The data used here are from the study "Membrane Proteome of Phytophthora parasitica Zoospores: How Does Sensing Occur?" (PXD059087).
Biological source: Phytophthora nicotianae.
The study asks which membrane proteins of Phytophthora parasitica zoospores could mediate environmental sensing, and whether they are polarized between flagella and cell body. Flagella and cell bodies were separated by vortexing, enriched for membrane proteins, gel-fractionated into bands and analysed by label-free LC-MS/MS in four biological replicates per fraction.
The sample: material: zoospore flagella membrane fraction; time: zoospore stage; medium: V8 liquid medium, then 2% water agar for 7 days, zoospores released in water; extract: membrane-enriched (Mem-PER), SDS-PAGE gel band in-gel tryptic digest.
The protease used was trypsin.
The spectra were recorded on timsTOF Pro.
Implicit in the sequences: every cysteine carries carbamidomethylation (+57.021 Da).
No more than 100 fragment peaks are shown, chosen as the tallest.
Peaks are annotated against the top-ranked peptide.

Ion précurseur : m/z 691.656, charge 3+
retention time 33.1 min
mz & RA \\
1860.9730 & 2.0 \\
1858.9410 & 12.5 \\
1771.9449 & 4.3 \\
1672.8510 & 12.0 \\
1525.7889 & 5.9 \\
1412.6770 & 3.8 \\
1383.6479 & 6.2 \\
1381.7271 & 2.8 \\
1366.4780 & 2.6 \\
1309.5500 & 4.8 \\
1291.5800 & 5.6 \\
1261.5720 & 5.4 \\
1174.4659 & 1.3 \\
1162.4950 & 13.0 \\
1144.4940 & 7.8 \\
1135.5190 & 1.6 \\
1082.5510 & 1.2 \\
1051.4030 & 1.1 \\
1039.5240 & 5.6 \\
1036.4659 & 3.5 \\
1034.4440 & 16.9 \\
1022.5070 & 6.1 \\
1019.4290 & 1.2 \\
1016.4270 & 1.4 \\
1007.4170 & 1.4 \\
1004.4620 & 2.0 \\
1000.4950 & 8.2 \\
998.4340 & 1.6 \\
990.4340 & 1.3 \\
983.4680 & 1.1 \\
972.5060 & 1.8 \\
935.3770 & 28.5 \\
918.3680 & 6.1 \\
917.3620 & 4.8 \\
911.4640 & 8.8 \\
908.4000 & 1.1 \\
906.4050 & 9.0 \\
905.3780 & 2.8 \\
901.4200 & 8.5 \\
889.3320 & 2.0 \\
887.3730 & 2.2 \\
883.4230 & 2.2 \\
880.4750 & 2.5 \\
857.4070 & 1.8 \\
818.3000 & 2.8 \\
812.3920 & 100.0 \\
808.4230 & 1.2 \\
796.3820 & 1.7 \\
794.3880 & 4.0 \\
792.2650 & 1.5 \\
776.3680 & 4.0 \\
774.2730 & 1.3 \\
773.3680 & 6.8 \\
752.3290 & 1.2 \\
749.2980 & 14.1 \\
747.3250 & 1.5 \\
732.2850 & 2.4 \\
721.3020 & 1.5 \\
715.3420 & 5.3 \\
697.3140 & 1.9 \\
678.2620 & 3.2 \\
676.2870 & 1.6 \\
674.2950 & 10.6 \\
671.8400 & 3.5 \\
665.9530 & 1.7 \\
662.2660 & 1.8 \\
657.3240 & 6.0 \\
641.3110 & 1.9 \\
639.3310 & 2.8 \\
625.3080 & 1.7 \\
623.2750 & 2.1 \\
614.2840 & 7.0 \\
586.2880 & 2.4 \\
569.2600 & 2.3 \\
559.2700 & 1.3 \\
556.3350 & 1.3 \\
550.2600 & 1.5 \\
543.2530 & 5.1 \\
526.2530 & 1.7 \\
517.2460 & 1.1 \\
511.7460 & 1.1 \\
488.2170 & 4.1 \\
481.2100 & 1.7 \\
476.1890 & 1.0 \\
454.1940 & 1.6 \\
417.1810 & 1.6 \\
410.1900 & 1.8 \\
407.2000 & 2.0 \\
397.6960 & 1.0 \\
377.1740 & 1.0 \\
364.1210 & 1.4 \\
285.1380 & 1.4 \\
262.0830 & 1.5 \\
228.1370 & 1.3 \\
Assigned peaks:
- 543.2530: y(5)
- 614.2840: y(6)
- 715.3420: y(7)
- 812.3920: y(8)
- 911.4640: y(9)
- 1039.5240: y(10)
- 262.0830: b(2)
- 678.2620: b(6)
- 749.2980: b(7)
- 935.3770: b(8)
- 1034.4440: b(9)
- 1162.4950: b(10)
- 1261.5720: b(11)
- 794.3880: y(8)-H2O
- 397.6960: y(8)-H2O²⁺
- 1022.5070: y(10)-NH3
- 511.7460: y(10)-NH3²⁺
- 917.3620: b(8)-H2O
- 1016.4270: b(9)-H2O
- 1144.4940: b(10)-H2O
- 721.3020: a(7)
- 228.1370: internal-VQ
- 417.1810: internal-PFGD
- 488.2170: internal-PFGDA
- 586.2880: internal-PTATNT
- 674.2950: internal-PFGDAW
Sequences that fit: {"TCPFGDAWVQVPTATNTAH": "99%"}
Chemical formula: C91H133N25O29S; Share of listed intensity explained: 57%; Bonds covered: 10 of 18; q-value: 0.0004; Source protein: Mitochondrial Carrier (MC) Family (AM587_10004664, W2LUN1); Protein's organism: Phytophthora nicotianae; Neutral mass: 2071.946 Da; Specificity: one end was not made by the enzyme